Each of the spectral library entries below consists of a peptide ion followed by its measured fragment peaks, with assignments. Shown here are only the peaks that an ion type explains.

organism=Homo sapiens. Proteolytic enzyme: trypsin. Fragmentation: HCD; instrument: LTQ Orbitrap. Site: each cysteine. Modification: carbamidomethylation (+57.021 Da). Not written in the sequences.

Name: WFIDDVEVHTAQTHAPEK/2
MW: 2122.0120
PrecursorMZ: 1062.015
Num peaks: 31
147.113 13 y1
159.092 14 immonium W
199.108 7 int PE-CO
227.103 21 int PE
276.157 9 y2
306.161 46 a2
334.156 51 b2
344.147 9 int IDD
355.199 9 y3-H2O
373.209 100 y3
444.247 32 y4
491.215 7 int FIDD
562.271 7 b4
581.308 10 y5
677.304 11 b5
682.352 11 y6
881.447 16 y8
905.420 8 b7
982.492 25 y9
1053.519 17 precursor-NH3^2+
1102.546 7 y10-NH3
1119.555 41 y10
1120.559 51 y10 M+1
1141.533 7 b9
1218.620 16 y11
1330.658 7 y12-NH3
1347.668 20 y12
1348.669 31 y12 M+1
1446.742 7 y13
1676.796 9 y15
1750.820 7 b15
Match probability: 0.99